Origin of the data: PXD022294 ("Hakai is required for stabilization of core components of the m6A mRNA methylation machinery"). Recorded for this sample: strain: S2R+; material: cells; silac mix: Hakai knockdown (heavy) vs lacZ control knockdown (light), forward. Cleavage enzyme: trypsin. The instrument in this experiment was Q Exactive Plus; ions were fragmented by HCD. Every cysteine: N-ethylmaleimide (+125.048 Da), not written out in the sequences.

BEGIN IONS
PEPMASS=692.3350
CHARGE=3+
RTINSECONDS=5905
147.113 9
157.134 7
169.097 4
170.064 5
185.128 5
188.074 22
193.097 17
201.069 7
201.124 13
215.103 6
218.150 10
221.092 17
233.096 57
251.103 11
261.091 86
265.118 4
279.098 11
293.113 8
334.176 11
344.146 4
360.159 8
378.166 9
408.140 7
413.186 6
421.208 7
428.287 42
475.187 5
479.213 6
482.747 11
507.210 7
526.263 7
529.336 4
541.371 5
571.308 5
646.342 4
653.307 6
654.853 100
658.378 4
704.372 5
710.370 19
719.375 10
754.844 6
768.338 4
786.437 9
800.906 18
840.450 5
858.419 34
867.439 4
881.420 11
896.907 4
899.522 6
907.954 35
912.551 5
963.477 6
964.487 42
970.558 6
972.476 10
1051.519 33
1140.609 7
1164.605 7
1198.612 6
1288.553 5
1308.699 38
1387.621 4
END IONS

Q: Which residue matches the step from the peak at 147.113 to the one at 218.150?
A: Difference 71.037, in line with alanine (A) (residue mass 71.037).

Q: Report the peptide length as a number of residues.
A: 17 residues in total.

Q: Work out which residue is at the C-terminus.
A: Lysine, symbol K.

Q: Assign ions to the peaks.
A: 147.113: y1, 157.134: int LA-CO, 169.097: int PA, 185.128: int LA, 201.124: y2-NH3, 215.103: int VD, 218.150: y2, 233.096: a2, 251.103: int DY-CO, 261.091: b2, 265.118: int YE-CO, 279.098: int DY, 293.113: int YE, 344.146: int EVD, 360.159: b3, 378.166: int VDY, 408.140: int DYE, 428.287: y4, 475.187: b4, 507.210: int EVDY, 541.371: y5, 646.342: y11-NH3++, 654.853: y11++, 710.370: y12-H2O++, 719.375: y12++, 768.338: int PACNEK, 800.906: y13++, 858.419: y14++, 907.954: y15++, 912.551: y8, 963.477: y16-H2O++, 972.476: y16++, 1140.609: y9, 1308.699: y11

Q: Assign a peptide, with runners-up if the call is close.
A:
* MEVDYEPACNEKIPLAK	confident

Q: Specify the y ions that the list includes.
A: y1, y2, y4, y5, y8, y9, y11, y12, y13, y14, y15 and y16.

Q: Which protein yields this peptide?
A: GH11341p (Rpn5, Q9V3Z4), residues 14 to 30.

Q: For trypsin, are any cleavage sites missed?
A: The chain stayed uncut after K12, which makes 1.